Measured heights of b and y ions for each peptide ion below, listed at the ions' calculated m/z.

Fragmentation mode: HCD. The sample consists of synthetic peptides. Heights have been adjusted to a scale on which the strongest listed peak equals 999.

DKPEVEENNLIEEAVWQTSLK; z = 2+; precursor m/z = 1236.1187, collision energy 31
147.113	116	y1+
244.129	93	b2+
260.197	93	y2+
347.229	325	y3+
448.277	558	y4+
470.225	93	b4+
569.293	186	b5+
576.335	418	y5+
584.778	46	b10++
762.414	999	y6+
770.362	93	b13++
805.881	116	b14++
827.378	116	b7+
861.483	279	y7+
932.520	349	y8+
941.421	116	b8+
1012.484	70	b17++
1055.464	139	b9+
1061.563	256	y9+
1106.524	116	b19++
1114.558	488	y19++
1168.548	209	b10+
1178.605	209	y20++
1190.605	720	y10+
1281.632	209	b11+
1303.689	418	y11+
1410.675	70	b12+
1416.773	209	y12+
1530.816	163	y13+
1539.717	70	b13+
1610.754	93	b14+
1644.859	209	y14+
1709.823	163	b15+
1773.902	163	y15+
1895.902	23	b16+
1902.944	186	y16+

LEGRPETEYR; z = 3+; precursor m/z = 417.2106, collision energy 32
175.119	110	y1+
243.134	30	b2+
338.182	350	y2+
397.688	100	y6++
467.225	40	y3+
475.738	10	y7++
504.249	739	y8++
568.273	80	y4+
568.770	999	y9++
697.315	30	y5+
794.368	230	y6+

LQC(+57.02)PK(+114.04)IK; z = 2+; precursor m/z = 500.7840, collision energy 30
147.113	190	y1+
242.150	559	b2+
402.181	130	b3+
502.335	70	y3+
599.388	669	y4+
759.418	999	y5+
887.477	130	y6+

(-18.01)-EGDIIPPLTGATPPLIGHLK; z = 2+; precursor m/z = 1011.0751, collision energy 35
147.113	20	y1+
260.197	50	y2+
284.088	60	b3+
397.172	360	b4+
397.256	70	y3+
454.277	140	y4+
510.256	40	b5+
567.361	70	y5+
680.445	10	y6+
707.924	60	y14++
756.451	999	y15++
777.498	60	y7+
874.551	490	y8+
975.599	100	y9+
1046.636	30	y10+
1103.657	130	y11+
1204.705	120	y12+
1317.789	40	y13+
1414.842	90	y14+
1511.894	310	y15+

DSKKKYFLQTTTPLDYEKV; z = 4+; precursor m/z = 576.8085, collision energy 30
118.086	30	y1+
203.066	20	b2+
246.181	230	y2+
269.647	50	y4++
331.161	10	b3+
375.224	120	y3+
375.711	20	b6++
432.229	749	y7++
449.245	10	b7++
459.256	20	b4+
482.753	40	y8++
505.787	40	b8++
513.612	10	b13+++
538.287	230	y4+
569.816	130	b9++
587.351	20	b5+
620.340	180	b10++
653.314	819	y5+
670.864	210	b11++
704.372	100	y12++
721.388	999	b12++
766.398	220	y6+
769.914	20	b13++
826.456	40	b14++
863.451	370	y7+
883.970	50	b15++
897.483	10	b7+
964.499	40	y8+
965.501	30	b16++
1010.567	30	b8+
1138.625	20	b9+